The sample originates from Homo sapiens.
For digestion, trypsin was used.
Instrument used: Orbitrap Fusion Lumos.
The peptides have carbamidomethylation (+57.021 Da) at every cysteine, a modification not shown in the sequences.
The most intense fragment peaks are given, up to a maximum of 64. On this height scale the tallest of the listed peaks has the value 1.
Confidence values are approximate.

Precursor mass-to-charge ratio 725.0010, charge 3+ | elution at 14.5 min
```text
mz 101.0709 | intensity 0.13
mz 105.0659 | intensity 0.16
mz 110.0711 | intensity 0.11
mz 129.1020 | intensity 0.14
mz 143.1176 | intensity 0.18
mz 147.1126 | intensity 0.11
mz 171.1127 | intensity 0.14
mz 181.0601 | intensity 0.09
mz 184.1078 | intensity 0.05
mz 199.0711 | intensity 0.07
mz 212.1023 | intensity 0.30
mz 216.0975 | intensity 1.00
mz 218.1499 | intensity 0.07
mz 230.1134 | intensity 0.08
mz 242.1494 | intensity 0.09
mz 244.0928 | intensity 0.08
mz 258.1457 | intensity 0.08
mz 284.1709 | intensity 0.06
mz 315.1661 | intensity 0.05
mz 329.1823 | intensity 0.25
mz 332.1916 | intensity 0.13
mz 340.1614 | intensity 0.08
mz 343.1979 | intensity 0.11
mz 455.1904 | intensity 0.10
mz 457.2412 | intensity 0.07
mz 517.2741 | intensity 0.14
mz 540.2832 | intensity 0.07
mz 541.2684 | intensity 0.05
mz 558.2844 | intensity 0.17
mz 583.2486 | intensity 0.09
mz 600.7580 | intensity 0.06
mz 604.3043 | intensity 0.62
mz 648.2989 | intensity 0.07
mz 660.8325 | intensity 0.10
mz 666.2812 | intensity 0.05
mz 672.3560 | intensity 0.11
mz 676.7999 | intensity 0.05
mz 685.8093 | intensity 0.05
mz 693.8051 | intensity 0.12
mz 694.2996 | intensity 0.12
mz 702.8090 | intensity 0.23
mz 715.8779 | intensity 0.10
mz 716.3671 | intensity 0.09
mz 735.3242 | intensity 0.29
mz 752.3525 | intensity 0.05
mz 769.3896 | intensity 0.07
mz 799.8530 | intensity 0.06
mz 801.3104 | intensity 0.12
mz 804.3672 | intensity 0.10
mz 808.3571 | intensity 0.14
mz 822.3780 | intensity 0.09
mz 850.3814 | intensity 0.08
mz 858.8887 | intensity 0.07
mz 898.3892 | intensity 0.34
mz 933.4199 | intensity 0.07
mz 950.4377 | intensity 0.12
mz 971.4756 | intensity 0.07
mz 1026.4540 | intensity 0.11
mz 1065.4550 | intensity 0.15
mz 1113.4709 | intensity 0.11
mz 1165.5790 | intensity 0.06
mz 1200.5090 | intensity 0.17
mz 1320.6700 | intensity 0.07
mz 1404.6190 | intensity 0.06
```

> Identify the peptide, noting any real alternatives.
SQIQTPNPNQDQW(diox)SGQNAK 0.90

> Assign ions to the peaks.
mz,ion
101.0709,imm(Q)
129.1020,y1-H2O
147.1126,y1
184.1078,internal PN-CO
199.0711,b2-NH3
212.1023,internal PN
216.0975,b2
218.1499,y2
230.1134,internal QT
242.1494,internal QI
244.0928,internal QD
315.1661,y3-NH3
329.1823,b3
332.1916,y3
340.1614,internal PNQ
343.1979,internal IQT
455.1904,internal PNQD
457.2412,b4
517.2741,y5
540.2832,b5-H2O
541.2684,b5-NH3
558.2844,b5
583.2486,internal PNQDQ
604.3043,y6
666.2812,internal PNPNQD
693.8051,y12-H2O 2+
694.2996,y12-NH3 2+
702.8090,y12 2+
752.3525,b7-NH3
769.3896,b7
799.8530,y14-NH3 2+
801.3104,internal PNQDQW(diox)
804.3672,y7-H2O
808.3571,y14 2+
822.3780,y7
850.3814,y15-NH3 2+
858.8887,y15 2+
933.4199,y8-NH3
950.4377,y8
1065.4550,y9
1404.6190,y12